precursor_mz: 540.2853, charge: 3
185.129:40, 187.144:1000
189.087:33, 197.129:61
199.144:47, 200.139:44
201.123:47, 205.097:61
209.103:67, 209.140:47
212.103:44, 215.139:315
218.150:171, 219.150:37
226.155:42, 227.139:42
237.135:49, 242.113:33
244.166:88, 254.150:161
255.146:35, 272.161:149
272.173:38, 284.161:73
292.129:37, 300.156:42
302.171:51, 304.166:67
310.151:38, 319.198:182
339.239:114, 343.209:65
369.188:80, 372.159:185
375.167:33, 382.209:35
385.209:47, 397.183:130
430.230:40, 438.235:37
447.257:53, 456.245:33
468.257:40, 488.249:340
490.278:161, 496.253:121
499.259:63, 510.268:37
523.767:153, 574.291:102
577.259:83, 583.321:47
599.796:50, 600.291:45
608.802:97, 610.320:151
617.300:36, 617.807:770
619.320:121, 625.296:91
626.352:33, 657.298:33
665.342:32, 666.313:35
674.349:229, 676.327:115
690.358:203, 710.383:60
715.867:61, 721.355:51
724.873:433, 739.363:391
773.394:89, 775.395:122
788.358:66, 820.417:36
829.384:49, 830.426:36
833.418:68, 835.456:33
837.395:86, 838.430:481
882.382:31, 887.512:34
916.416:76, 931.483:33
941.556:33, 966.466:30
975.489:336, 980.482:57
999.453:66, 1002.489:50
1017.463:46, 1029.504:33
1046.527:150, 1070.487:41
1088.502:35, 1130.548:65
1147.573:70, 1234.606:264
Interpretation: GITISTAHVEYQTAK - 99%
Mods: none | Monoisotopic mass: 1617.8362 Da | Precursor error: -1.3 ppm | Bonds covered: 12 of 14 | Order taken from the database: G1-I2, A14-K15
Annotation: 187.144: int IT-CO, 189.087: int ST, 197.129: int IT-H2O, 200.139: y2-H2O, 201.123: y2-NH3, 209.103: int AH, 209.140: int HV-CO, 215.139: int IT, 218.150: y2, 237.135: int HV, 244.166: a3, 254.150: b3-H2O, 272.161: b3, 292.129: int YQ, 302.171: y3-NH3, 310.151: int TAH, 319.198: y3, 382.209: b8-H2O++, 397.183: int STAH, 430.230: y4-NH3, 447.257: y4, 488.249: y8++, 523.767: y9++, 574.291: y10++, 608.802: y11-H2O++, 610.320: y5, 617.807: y11++, 626.352: b7-H2O, 665.342: y12-H2O++, 674.349: y12++, 715.867: y13-H2O++, 721.355: y6-H2O, 724.873: y13++, 739.363: y6, 820.417: y7-H2O, 838.430: y7, 975.489: y8, 1029.504: y9-NH3, 1046.527: y9, 1130.548: y10-NH3, 1147.573: y10, 1234.606: y11
Another precursor seems to contribute: FGVVVTEGDR (2+, m/z 539.78): 205.097: b2, 304.166: b3, 577.259: y5, 676.327: y6, 775.395: y7, 931.483: y9

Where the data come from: The sample derives from Chlorobaculum tepidum TLS. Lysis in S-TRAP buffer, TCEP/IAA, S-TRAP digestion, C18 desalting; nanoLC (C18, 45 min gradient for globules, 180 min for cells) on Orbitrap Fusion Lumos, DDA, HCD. The sample: material: whole cell lysate; time: 40 hours post incubation. Digestion: trypsin. Peptides were fragmented with HCD.